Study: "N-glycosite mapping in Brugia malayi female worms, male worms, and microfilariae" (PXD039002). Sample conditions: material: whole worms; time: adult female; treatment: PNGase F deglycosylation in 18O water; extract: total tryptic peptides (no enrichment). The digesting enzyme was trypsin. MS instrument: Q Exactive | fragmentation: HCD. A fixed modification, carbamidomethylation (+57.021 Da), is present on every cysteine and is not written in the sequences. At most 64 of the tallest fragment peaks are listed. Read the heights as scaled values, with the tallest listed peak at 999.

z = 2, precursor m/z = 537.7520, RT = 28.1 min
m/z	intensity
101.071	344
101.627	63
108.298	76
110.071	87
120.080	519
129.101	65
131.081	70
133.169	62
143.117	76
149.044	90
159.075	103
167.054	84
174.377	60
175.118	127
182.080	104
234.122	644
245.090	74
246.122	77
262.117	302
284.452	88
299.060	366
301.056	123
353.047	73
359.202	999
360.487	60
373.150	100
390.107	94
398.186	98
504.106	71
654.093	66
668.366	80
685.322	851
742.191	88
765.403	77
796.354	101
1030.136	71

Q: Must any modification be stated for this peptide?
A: Modifications to report: none.

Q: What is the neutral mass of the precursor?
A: That works out to 1073.489 Da: (m/z − 1.00728) × 2.

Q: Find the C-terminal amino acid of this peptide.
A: Arginine (R)

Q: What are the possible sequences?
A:
* NFQPNDPSR	0.90

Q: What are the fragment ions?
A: 101.07 [immonium Q] | 120.08 [immonium F] | 175.12 [y1] | 234.12 [a2] | 245.09 [b2-NH3] | 262.12 [b2] | 359.20 [y3] | 373.15 [b3-NH3] | 398.19 [y7-H2O++] | 685.32 [y6] | 796.35 [y7-NH3]

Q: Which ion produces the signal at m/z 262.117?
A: The ion b2 accounts for m/z 262.117: the first 2 residues (NF), charge 1+.

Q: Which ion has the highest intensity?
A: Ion y3 is the peak at m/z 359.202: the last 3 residues (PSR), charge 1+.

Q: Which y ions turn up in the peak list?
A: y1, y3 and y6.